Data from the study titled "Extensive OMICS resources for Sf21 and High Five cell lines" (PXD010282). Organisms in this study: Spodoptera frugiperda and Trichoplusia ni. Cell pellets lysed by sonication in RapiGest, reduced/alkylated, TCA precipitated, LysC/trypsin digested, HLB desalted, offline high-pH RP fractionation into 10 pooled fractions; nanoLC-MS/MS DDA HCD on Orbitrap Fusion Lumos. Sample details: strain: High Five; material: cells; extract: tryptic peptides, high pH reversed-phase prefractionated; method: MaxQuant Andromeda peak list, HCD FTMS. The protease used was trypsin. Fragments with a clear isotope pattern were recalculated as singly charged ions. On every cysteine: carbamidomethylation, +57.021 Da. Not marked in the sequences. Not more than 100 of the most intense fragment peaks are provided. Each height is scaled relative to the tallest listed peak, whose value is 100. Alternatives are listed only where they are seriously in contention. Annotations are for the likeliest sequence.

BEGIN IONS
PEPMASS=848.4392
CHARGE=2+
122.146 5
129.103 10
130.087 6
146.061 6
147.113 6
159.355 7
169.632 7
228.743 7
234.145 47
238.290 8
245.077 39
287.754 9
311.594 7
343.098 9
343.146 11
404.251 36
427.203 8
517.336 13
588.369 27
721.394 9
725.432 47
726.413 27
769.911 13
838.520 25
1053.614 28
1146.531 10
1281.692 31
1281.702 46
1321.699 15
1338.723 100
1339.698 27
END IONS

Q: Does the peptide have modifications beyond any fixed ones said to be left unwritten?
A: Negative.

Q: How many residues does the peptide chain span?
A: Peptide length = 16 residues.

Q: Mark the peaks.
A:
1338.723,y13
234.145,y2
725.432,y7
1281.702,y12
245.077,b2
404.251,y4
1053.614,y10
588.369,y6
726.413,y14++
838.520,y8
1321.699,y13-NH3
517.336,y5
343.146,int PMN
129.103,y1-H2O
130.087,y1-NH3
147.113,y1

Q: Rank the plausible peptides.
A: EDIGPMNTLHALGLSK
Estimated confidence: confident
Other candidates: -

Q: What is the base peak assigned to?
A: m/z: 1338.723 | Ion: y13 | Description: the last 13 residues (GPMNTLHALGLSK), charge 1+

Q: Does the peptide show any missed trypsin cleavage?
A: No missed cleavages.

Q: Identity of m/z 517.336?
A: m/z 517.336, ion y5, the last 5 residues (LGLSK), charge 1+.